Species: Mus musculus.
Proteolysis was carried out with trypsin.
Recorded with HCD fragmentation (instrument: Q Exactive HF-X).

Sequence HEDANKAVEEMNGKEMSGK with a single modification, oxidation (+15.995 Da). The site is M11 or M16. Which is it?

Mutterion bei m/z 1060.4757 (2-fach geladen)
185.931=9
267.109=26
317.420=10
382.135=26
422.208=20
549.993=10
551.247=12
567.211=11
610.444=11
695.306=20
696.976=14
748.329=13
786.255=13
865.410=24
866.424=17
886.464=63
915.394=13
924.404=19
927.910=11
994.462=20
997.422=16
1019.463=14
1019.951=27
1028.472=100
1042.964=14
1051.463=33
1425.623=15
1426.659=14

So it is M11: HEDANKAVEEM(ox)NGKEMSGK. Ion evidence (y4 at 422.208 and y5 at 551.247) fits M11, not M16.

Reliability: very likely, 95%
What each peak is:
mz,ion
422.208,y4
551.247,y5
1425.623,y13
267.109,b2
382.135,b3
567.211,b5
695.306,b6
865.410,b8
994.462,b9
915.394,b16²⁺
748.329,b7-H2O
1028.472,precursor-CH4SO²⁺
1051.463,precursor-H2O²⁺